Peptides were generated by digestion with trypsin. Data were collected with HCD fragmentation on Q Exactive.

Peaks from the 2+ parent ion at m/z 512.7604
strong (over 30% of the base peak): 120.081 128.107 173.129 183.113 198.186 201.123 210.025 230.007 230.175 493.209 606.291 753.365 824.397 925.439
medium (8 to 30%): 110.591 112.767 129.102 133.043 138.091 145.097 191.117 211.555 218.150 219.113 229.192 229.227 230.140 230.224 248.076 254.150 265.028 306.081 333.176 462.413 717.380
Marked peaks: 120.08 (imm F), 129.10 (y1-H2O), 133.04 (imm C(cam)), 173.13 (a2), 183.11 (b2-H2O), 191.12 (internal-AF-CO), 201.12 (b2), 218.15 (y2), 219.11 (internal-AF), 254.15 (b3-H2O), 333.18 (y3), 493.21 (y4), 606.29 (y5), 753.37 (y6), 824.40 (y7), 925.44 (y8)
Top hit: VTAFLC[Carbamidomethyl]DAK
Confidence: 99%
Mods: carbamidomethylation on C6 | Formula: C45H73N11O14S | Theoretical neutral mass: 1023.5059 Da | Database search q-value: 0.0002 | Precursor neutral mass: 1023.506 Da